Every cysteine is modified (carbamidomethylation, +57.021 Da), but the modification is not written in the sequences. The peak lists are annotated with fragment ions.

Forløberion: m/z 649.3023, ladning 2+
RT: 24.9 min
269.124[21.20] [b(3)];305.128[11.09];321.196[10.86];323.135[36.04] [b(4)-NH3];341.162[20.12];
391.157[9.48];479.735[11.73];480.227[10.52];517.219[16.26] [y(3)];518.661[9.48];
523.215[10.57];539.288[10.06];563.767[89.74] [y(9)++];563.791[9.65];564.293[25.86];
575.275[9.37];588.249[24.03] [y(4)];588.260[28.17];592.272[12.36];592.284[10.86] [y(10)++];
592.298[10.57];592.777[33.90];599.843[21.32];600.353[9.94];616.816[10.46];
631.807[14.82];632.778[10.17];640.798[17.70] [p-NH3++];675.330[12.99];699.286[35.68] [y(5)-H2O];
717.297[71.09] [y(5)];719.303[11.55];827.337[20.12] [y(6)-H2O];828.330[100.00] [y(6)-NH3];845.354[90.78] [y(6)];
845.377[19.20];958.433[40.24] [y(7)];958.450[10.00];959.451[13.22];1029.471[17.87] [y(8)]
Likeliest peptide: NGPALQEAY[Phospho]VR
Certainty: 0.99
Formula: C53H85N16O20P; Calculated monoisotopic mass: 1296.5864 Da; Matched intensity: 62%; From protein: Drebrin-like protein (DBNL, Q9UJU6); Protein positions: 8-18; Species: Homo sapiens; Precursor neutral mass: 1296.590 Da

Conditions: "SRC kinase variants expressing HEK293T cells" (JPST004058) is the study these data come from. Biological source: Homo sapiens. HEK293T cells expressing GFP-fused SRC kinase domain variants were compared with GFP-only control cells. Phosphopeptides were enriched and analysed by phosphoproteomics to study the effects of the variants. Sample details: strain: HEK293T; material: cell lysate; extract: TiO2 phosphopeptide enrichment. Enzymatic digestion was performed using trypsin.